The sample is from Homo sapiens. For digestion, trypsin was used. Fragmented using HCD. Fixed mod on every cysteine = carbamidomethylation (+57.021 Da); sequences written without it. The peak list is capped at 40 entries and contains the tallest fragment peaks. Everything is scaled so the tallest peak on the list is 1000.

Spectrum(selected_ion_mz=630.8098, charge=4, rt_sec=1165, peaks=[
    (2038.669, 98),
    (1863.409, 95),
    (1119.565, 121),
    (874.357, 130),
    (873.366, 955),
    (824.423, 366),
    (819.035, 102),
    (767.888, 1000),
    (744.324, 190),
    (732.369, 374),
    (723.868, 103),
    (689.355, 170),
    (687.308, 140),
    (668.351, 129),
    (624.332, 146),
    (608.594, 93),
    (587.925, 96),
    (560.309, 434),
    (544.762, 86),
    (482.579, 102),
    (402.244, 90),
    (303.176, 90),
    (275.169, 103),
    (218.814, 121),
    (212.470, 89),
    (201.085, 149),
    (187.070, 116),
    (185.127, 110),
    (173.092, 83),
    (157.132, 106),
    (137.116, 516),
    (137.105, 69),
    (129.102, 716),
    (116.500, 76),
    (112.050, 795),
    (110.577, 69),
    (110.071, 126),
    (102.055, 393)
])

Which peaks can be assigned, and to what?
  303.18 y2
  402.24 y3
  560.31 y5
  689.36 y6
  1119.57 y10
  624.33 y11 2+
  732.37 y13 2+
  767.89 y14 2+
  824.42 y15 2+
  687.31 b6
  744.32 b7
  873.37 b8
  723.87 y13-NH3 2+
  157.13 internal LA-CO
  173.09 internal AE-CO
  185.13 internal LA
  187.07 internal EG
  201.09 internal AE
  102.06 Imm-E

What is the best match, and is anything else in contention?
NRSAEEGELAESKSSQKESAVQR (confidence 99%)

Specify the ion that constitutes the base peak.
You are looking at y14 2+ at m/z 767.888, which corresponds to the last 14 residues (AESKSSQKESAVQR), charge 2+.

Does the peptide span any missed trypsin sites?
The number of missed sites is 3: after R2, K13 and K17.

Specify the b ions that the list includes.
b6, b7 and b8.

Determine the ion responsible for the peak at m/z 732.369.
The ion y13 2+ accounts for m/z 732.369: the last 13 residues (ESKSSQKESAVQR), charge 2+.